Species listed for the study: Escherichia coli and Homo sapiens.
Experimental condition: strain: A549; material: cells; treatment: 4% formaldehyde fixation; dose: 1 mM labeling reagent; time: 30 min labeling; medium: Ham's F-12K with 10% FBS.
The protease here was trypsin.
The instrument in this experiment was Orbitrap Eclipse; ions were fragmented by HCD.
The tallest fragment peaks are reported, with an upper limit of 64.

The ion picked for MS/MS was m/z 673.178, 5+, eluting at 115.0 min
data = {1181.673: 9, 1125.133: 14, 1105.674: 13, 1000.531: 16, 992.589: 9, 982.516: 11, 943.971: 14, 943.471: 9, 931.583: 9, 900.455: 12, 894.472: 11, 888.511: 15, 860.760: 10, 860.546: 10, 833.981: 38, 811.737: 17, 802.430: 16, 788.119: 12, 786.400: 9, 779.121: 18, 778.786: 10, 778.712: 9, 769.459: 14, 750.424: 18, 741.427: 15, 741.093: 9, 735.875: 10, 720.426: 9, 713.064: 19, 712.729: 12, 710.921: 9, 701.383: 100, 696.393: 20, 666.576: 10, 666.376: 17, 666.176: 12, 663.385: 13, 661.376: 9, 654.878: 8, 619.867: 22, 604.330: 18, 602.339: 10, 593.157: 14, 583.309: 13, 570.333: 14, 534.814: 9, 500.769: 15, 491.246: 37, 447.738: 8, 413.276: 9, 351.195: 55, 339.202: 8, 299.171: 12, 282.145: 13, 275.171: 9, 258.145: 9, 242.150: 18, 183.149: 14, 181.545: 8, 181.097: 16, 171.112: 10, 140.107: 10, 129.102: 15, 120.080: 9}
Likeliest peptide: IGPK(+56.03)KPLPDHVSIVEPKDEILPTTPISEQK (tentative, 55%) or IGPKK(+56.03)PLPDHVSIVEPKDEILPTTPISEQK (doubtful, 25%)
The peaks do not settle the modification site.
Protein: Small ribosomal subunit protein uS3 (RPS3, P23396)
Residues: 198-227
Species: Homo sapiens
Assignments (top candidate): 275.171 y2 +QK, 491.246 y4 +SE, 604.330 y5 +I, 701.383 y6 +P, 351.195 y6^2, 802.430 y7 +T, 1000.531 y9 +PT, 500.769 y9^2, 171.112 b2 +IG, 570.333 b10^2, 619.867 b11^2 +V, 663.385 b12^2 +S, 769.459 b14^2 +IV, 833.981 b15^2 +E, 712.729 b19^3, 1125.133 b20^2 +I, 750.424 b20^3, 1181.673 b21^2 +L, 788.119 b21^3, 129.102 y1-H2O, 258.145 y2-NH3, 982.516 y9-H2O, 710.921 b13-H2O^2, 339.202 internal GPK(+56.03), 583.309 internal PKDEI, 696.393 internal PKDEIL, 713.064 b19^3 isotope